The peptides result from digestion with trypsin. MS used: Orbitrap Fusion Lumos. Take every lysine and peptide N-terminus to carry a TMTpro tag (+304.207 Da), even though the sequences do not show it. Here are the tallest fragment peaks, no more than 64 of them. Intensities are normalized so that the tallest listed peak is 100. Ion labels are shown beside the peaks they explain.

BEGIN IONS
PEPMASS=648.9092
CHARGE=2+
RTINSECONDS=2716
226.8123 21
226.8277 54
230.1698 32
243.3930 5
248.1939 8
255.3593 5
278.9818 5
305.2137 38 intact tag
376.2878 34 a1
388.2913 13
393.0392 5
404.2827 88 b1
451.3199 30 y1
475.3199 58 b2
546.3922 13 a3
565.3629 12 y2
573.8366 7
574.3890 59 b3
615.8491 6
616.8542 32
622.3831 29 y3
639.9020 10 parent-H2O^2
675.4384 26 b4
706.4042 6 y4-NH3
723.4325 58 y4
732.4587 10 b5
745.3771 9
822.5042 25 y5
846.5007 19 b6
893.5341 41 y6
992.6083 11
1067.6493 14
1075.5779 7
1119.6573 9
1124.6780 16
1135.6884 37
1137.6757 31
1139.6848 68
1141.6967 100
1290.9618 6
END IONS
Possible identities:
- VAVTGNK (confidence 99%)
Modified residues: only the fixed ones | Calculated mass: 1295.8058 Da | Mass error: -1.5 ppm | Matched intensity: 53% | Bond coverage: 6 of 6 | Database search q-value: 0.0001 | Precursor neutral mass: 1295.804 Da | Order not shown by the fragments: none